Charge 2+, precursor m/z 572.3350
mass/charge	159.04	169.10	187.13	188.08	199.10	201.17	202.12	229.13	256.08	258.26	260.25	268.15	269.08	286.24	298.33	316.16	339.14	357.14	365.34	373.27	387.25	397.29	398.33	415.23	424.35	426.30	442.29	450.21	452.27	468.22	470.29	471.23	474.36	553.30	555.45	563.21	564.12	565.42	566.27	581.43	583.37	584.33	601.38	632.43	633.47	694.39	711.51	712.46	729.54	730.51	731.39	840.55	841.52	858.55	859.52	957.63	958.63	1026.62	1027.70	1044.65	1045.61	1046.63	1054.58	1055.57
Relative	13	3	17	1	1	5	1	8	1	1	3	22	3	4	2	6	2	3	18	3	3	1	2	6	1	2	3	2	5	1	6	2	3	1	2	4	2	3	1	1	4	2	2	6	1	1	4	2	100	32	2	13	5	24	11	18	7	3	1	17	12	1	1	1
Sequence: VSVEPGTTILK, 99%
Modifications: none
Formula: C51H90N12O17
Calculated monoisotopic mass: 1142.6547 Da
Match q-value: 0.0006
Observed mass: 1142.655 Da
Stretches of unproven order: G6-T7, L10-K11
Labelled peaks: 729.54 -> y7+ | 730.51 -> y7+ isotope | 858.55 -> y8+ | 268.15 -> b3-H2O+ | 365.34 -> y7++ | 957.63 -> y9+ | 187.13 -> b2+ | 1044.65 -> y10+ | 840.55 -> y8-H2O+ | 159.04 -> a2+ | 1045.61 -> y10+ isotope | 859.52 -> y8+ isotope | 958.63 -> y9+ isotope | 415.23 -> b4+ | 470.29 -> y9-H2O++ | 632.43 -> y6+ | 286.24 -> b3+ | 711.51 -> y7-H2O+ | 260.25 -> y2+ | 373.27 -> y3+ | 474.36 -> y4+ | 387.25 -> a4+ | 1026.62 -> y10-H2O+ | 169.10 -> b2-H2O+ | 633.47 -> y6+ isotope

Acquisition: Conditions of this sample: organism: enrichment culture (Acetobacterium wieringae and Comamonas sp.); material: cells; medium: H2/bicarbonate minimal medium; treatment: no isoprene; time: 10 days. The digestion used trypsin. Precursors were fragmented using HCD; instrument: Orbitrap Fusion Lumos. MS2 resolution: low (0.5 m/z tolerance).